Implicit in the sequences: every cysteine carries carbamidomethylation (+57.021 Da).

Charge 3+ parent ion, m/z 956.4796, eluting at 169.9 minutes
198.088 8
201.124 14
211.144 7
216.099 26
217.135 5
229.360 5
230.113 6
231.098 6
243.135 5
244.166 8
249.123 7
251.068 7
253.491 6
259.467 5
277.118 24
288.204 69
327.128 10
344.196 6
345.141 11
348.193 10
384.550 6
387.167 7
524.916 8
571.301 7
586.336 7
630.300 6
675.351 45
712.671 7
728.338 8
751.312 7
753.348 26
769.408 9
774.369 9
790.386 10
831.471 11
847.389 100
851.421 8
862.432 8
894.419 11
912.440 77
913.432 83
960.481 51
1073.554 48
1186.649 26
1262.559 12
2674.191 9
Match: NTEYFNQLKDNSNIILLGDSQGDLR (confidence 0.90)
PTMs: none | Formula: C123H195N35O44 | Explained intensity: 49% | Backbone bonds with an ion: 8 of 24 | Protein: Cytosolic 5'-nucleotidase 3A (NT5C3A, Q9H0P0) | Position in protein: 259-283 | Taxon: Homo sapiens
Identified fragments:
m/z 198.088: b2-18
m/z 216.099: b2
m/z 231.098: int TE
m/z 288.204: y2
m/z 327.128: b3-18
m/z 345.141: b3
m/z 387.167: y7-17^2
m/z 675.351: y6
m/z 751.312: b6-18
m/z 847.389: y8
m/z 960.481: y9
m/z 1073.554: y10
m/z 1186.649: y11

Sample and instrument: The sample was prepared from Homo sapiens. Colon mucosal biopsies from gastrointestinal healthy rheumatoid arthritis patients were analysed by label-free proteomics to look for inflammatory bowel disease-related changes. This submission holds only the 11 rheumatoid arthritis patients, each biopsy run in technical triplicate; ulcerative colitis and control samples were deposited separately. Experimental condition: material: colon mucosa biopsy; clinical group: rheumatoid arthritis, gastrointestinal healthy; method: label-free LC-MS/MS, Q Exactive Plus, positive DDA. Proteins were subjected to digestion with trypsin. The method of fragmentation was HCD.